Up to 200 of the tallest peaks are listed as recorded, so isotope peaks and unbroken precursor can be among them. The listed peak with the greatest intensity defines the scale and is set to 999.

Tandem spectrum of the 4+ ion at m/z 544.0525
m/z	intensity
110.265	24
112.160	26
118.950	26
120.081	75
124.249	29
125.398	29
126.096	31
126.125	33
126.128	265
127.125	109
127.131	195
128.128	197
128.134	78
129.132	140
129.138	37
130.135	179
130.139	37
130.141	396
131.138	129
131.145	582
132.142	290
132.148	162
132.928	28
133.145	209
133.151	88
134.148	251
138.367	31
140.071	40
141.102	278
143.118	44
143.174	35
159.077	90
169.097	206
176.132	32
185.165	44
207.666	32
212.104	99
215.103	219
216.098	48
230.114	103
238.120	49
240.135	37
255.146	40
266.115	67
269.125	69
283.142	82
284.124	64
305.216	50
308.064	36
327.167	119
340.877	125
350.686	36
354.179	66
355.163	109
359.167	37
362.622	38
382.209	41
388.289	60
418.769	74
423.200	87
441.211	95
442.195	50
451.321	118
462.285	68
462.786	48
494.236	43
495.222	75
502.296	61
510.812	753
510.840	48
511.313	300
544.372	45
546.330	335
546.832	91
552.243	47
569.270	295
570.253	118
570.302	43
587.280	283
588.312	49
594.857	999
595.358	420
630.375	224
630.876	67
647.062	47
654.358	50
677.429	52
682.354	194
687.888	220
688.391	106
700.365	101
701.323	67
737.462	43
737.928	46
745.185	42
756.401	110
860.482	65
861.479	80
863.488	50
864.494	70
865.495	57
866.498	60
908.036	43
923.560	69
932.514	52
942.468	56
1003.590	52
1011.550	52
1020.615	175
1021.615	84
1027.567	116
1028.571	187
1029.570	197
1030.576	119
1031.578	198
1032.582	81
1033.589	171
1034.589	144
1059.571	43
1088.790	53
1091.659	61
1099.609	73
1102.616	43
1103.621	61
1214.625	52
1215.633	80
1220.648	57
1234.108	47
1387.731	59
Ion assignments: 126.125 tag reporter | 126.128 tag reporter | 127.125 tag reporter | 127.131 tag reporter | 128.128 tag reporter | 128.134 tag reporter | 129.132 tag reporter | 129.138 tag reporter | 130.135 tag reporter | 130.139 tag reporter | 130.141 tag reporter | 131.138 tag reporter | 131.145 tag reporter | 132.142 tag reporter | 132.148 tag reporter | 133.145 tag reporter | 133.151 tag reporter | 134.148 tag reporter | 141.102 internal AP-CO | 159.077 internal AS | 169.097 internal AP | 212.104 b2-H2O | 215.103 internal VD | 216.098 internal SAG | 230.114 b2 | 240.135 internal APA | 283.142 b3-H2O | 284.124 b3-NH3 | 305.216 whole tag | 327.167 internal APSA | 340.877 y7+++ | 354.179 b4-H2O | 355.163 b4-NH3 | 418.769 y5++ | 441.211 b5-H2O | 442.195 b5-NH3 | 451.321 y1 | 462.285 y6++ | 462.786 y6++ isotope | 502.296 y7-NH3++ | 510.812 y7++ | 511.313 y7++ isotope | 546.330 y8++ | 546.832 y8++ isotope | 569.270 b7-H2O | 570.253 b7-NH3 | 570.302 internal PSAASR | 587.280 b7 | 594.857 y9++ | 595.358 y9++ isotope | 630.375 y10++ | 630.876 y10++ isotope | 677.429 y3-NH3 | 682.354 b8-H2O | 687.888 y11++ | 688.391 y11++ isotope | 700.365 b8 | 923.560 y6 | 1003.590 y7-NH3 | 1020.615 y7 | 1021.615 y7 isotope | 1091.659 y8
Best match: QTAASAGLVDAPAPSAASRK[TMTpro], 99%
Formula: C86[13C]7H158N26[15N]2O31
Monoisotopic mass: 2172.1823 Da
Intensity explained: 72%
Taxon: Mus musculus
Order taken from the database: Q1-T2, A3-G7, A16-R19

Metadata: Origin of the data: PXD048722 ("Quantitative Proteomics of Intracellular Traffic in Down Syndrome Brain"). The material is from Mus musculus. Sample details: strain: Ts65Dn x B6C3F1 offspring; material: cerebral cortex synaptic fraction; extract: Triton-insoluble synaptic fraction. The digest was prepared with trypsin. Note that the instrument was Orbitrap Fusion.